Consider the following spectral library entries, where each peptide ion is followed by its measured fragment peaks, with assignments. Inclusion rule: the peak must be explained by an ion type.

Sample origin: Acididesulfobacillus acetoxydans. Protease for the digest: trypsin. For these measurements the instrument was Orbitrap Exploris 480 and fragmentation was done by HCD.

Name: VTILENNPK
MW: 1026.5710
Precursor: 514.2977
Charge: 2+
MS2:
928.52 [7] "y8+"
827.47 [28] "y7+"
714.38 [45] "y6+"
601.30 [13] "y5+"
472.26 [7] "y4+"
296.20 [9] "b3-H2O+"
244.17 [10] "y2+"
201.13 [13] "b2+"
183.11 [8] "b2-H2O+"
173.13 [17] "a2+"
147.11 [14] "y1+"
130.09 [8] "y1-NH3+"
129.10 [100] "y1-H2O+"
102.06 [8] "imm(E)"
Reliability: near certain, 99%

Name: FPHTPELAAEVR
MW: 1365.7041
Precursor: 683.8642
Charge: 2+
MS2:
1122.60 [19] "y10+"
985.54 [20] "y9+"
884.49 [100] "y8+"
674.86 [17] "prec-H2O++"
658.39 [5] "y6+"
610.33 [8] "y11++"
601.32 [7] "y11-H2O++"
561.80 [31] "y10++"
552.80 [81] "y10-H2O++"
545.31 [4] "y5+"
483.24 [8] "b4+"
382.19 [5] "b3+"
364.18 [6] "b3-H2O+"
274.19 [13] "y2+"
245.13 [5] "b2+"
239.11 [34] "internal HT"
235.12 [9] "internal PH"
217.14 [4] "a2+"
211.12 [6] "internal HT-CO"
175.12 [20] "y1+"
120.08 [4] "imm(F)"
110.07 [49] "imm(H)"
Reliability: near certain, 99%

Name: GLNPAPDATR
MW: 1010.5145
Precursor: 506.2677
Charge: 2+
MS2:
841.42 [11] "y8+"
727.38 [100] "y7+"
630.32 [14] "y6+"
559.29 [70] "y5+"
462.24 [5] "y4+"
436.22 [3] "b5-NH3+"
421.21 [3] "y8++"
364.19 [19] "y7++"
347.21 [12] "y3+"
285.16 [8] "b3+"
283.14 [5] "internal NPA"
280.15 [10] "y5++"
259.14 [5] "y2-NH3+"
212.10 [9] "internal NP"
175.12 [8] "y1+"
171.11 [19] "b2+"
169.10 [11] "internal PA"
143.12 [33] "a2+"
141.10 [7] "internal PA-CO"
Reliability: near certain, 99%

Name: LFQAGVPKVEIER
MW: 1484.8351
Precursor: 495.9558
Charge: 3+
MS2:
1097.63 [11] "y10+"
1026.60 [12] "y9+"
969.58 [2] "y8+"
870.51 [100] "y7+"
853.49 [3] "y7-NH3+"
773.45 [9] "y6+"
696.40 [2] "internal PKVEIE"
686.89 [18] "y12++"
645.36 [26] "y5+"
613.35 [17] "y11++"
604.84 [37] "y11-NH3++"
604.35 [19] "y11-H2O++"
549.32 [25] "y10++"
546.29 [14] "y4+"
513.80 [10] "y9++"
435.76 [67] "y7++"
417.25 [7] "y3+"
404.20 [3] "internal FQAG"
389.22 [4] "b3+"
387.23 [5] "y6++"
347.17 [2] "internal FQA"
325.23 [2] "internal VPK"
276.14 [11] "internal FQ"
261.16 [10] "b2+"
257.13 [9] "internal QAG"
233.17 [49] "a2+"
226.16 [14] "internal PK"
200.10 [8] "internal QA"
175.12 [8] "y1+"
172.11 [4] "internal QA-CO"
120.08 [52] "imm(F)"
101.07 [13] "imm(Q)"
Reliability: near certain, 99%